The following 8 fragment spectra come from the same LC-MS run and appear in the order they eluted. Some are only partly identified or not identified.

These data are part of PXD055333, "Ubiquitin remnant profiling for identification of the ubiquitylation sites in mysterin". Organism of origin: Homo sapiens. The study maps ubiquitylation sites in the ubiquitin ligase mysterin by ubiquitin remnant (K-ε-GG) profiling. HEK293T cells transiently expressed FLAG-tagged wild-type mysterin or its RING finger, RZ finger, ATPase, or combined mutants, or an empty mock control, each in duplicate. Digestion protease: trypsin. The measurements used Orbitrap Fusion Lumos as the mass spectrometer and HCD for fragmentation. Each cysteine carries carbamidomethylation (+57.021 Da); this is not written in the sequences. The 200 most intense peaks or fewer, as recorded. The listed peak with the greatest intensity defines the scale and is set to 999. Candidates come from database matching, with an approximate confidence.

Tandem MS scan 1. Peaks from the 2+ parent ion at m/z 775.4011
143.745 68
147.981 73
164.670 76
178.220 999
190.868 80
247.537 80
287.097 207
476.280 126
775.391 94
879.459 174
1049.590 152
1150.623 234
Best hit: DGNITGIQQFSK[+114.0429]K [good]
Peak labels: 1150.623 = y9; 287.097 = b3; 879.459 = y6; 1049.590 = y8; 476.280 = y3

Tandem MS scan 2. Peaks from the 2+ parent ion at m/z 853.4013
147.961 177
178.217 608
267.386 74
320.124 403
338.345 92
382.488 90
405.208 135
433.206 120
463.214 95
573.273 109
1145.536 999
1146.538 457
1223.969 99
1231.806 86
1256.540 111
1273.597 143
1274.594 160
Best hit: DFGIQPVEDK[+114.0429]GACR [good]
Peak labels: 1145.536 = y9; 1146.538 = y9 isotope; 320.124 = b3; 1274.594 = y10 isotope; 1273.597 = y10; 433.206 = b4; 573.273 = y9++

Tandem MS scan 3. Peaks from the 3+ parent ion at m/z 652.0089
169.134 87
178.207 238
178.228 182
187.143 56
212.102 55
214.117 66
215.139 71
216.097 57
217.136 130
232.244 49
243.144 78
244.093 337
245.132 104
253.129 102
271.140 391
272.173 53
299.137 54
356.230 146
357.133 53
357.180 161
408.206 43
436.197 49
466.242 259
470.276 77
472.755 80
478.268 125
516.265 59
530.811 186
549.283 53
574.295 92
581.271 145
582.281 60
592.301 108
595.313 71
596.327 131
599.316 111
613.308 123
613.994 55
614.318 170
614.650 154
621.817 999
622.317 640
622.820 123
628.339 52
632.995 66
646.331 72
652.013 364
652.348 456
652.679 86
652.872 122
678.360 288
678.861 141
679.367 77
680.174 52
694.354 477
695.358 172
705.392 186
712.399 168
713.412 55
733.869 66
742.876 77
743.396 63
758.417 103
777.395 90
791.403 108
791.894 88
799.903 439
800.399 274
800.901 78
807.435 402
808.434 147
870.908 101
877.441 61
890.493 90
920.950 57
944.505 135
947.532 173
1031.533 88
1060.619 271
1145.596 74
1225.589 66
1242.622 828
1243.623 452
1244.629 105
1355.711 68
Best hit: LK[+114.0429]NEIPNSHILDQYR [firm]
Peak labels: 621.817 = y10++; 1242.622 = y10; 622.317 = y10++ isotope; 694.354 = y5; 652.348 = p+++ isotope; 1243.623 = y10 isotope; 799.903 = y13++; 807.435 = y6; 652.013 = p+++; 244.093 = internal-NE; 678.360 = y11++; 800.399 = y13++ isotope; 466.242 = y3; 695.358 = y5 isotope; 614.318 = y14+++; 712.399 = b5; 357.180 = internal-NEI; 614.650 = y14+++ isotope; 808.434 = y6 isotope; 356.230 = b2; 581.271 = y4; 678.861 = y11++ isotope; 944.505 = y7; 613.308 = y10-NH3++; 622.820 = y10++ 2nd isotope; 599.316 = b4; 791.403 = y13-NH3++; 1244.629 = y10 2nd isotope; 574.295 = b9++; 1031.533 = y8; 652.679 = p+++ 2nd isotope; 472.755 = y7++; 800.901 = y13++ 2nd isotope; 470.276 = b3; 679.367 = y11++ 2nd isotope; 742.876 = y12++; 646.331 = p-NH3+++; 1355.711 = y11; 733.869 = y12-H2O++; 1225.589 = y10-NH3; 516.265 = y8++; 216.097 = internal-NE-CO; 212.102 = internal-PN; 299.137 = internal-PNS; 549.283 = internal-PNSHI; 436.197 = internal-PNSH

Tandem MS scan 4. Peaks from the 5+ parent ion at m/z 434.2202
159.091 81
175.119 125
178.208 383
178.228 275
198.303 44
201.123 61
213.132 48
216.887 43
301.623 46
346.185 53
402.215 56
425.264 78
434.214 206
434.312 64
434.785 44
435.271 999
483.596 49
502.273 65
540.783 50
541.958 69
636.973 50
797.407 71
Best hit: EEDLTEK[+114.0429]KPWWWHLR [tentative]; else EEDLTEKK[+114.0429]PWWWHLR [tentative]
The peaks do not settle the modification site.
Peak labels (best match): 175.119 = y1; 159.091 = immonium W; 425.264 = y3; 797.407 = y5; 540.783 = y7++; 213.132 = y3++

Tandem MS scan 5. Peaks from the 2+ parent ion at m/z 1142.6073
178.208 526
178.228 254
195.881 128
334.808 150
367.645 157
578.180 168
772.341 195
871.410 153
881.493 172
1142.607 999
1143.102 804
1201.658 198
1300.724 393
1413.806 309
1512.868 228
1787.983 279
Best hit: NSSHAGAFVIVTEEAIAK[+114.0429]GIR [good]
Peak labels: 1142.607 = p++; 1143.102 = p++ isotope; 1300.724 = y11; 1413.806 = y12; 1787.983 = y16; 1512.868 = y13; 1201.658 = y10; 772.341 = b8; 871.410 = b9

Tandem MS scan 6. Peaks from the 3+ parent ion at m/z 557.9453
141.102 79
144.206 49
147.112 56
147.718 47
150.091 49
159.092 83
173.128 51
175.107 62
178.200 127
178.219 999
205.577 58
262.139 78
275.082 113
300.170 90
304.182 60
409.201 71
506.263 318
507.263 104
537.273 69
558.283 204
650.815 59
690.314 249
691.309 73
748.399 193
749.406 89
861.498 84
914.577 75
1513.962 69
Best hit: NCFFEIIK[+114.0429]PFDK [firm]
Peak labels: 506.263 = y4; 748.399 = y5; 275.082 = b2; 507.263 = y4 isotope; 749.406 = y5 isotope; 861.498 = y6; 262.139 = y2; 409.201 = y3; 537.273 = internal-FFEI; 147.112 = y1

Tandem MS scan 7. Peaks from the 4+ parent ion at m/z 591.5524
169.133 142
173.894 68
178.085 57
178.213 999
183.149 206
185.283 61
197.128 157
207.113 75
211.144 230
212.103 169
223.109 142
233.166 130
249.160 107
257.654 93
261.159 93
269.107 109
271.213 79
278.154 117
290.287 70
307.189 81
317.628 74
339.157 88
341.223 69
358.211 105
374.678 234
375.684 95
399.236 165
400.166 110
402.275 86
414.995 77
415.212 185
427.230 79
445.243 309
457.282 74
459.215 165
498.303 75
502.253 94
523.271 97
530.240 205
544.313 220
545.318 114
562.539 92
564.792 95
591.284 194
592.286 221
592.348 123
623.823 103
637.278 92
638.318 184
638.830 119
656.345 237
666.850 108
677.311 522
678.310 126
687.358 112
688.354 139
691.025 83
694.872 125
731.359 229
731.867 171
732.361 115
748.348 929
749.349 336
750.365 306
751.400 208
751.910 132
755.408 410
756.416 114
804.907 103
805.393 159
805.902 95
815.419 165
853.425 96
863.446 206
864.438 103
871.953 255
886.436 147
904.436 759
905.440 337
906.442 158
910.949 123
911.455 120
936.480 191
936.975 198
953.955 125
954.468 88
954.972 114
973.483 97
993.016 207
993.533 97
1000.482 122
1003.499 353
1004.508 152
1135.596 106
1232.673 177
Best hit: VPLFSPNFSEK[+114.0429]VGVAFDHMK [firm]
Peak labels: 748.348 = y6; 904.436 = y8; 677.311 = y5; 755.408 = b7; 1003.499 = y9; 905.440 = y8 isotope; 749.349 = y6 isotope; 445.243 = internal-PLFS; 750.365 = b13-NH3++; 656.345 = internal-PLFSPN; 374.678 = y6++; 211.144 = internal-PL; 731.359 = y12++; 544.313 = b5; 183.149 = internal-PL-CO; 530.240 = y4; 415.212 = y3; 731.867 = y12++ isotope; 212.103 = internal-PN; 399.236 = internal-K[+114.0429]VG; 906.442 = y8 2nd isotope; 197.128 = b2; 1004.508 = y9 isotope; 886.436 = y8-H2O; 169.133 = a2; 233.166 = internal-LF-CO; 678.310 = y5 isotope; 953.955 = y16++; 278.154 = y2; 756.416 = b7 isotope; 545.318 = b5 isotope; 269.107 = internal-HM; 358.211 = internal-PLF; 804.907 = y13++; 502.253 = y9++; 261.159 = internal-LF; 339.157 = y5++; 498.303 = internal-K[+114.0429]VGV; 457.282 = b4

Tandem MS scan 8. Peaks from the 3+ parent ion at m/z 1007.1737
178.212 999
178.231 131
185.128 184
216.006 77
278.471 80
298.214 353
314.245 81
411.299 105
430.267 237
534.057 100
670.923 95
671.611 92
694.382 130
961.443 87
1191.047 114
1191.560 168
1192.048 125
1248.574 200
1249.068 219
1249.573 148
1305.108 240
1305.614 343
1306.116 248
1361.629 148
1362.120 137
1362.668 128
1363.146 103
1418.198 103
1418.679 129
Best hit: AILILDNDGDRLFAK[+114.0429]YYDDTYPSVK [good]
Peak labels: 298.214 = b3; 1305.614 = y21++ isotope; 1306.116 = y21++ 2nd isotope; 1305.108 = y21++; 430.267 = y4; 1249.068 = y20++ isotope; 1248.574 = y20++; 185.128 = b2; 1249.573 = y20++ 2nd isotope; 1361.629 = y22++; 1362.120 = y22++ isotope; 694.382 = y6; 1191.047 = y19++; 411.299 = b4; 1418.198 = y23++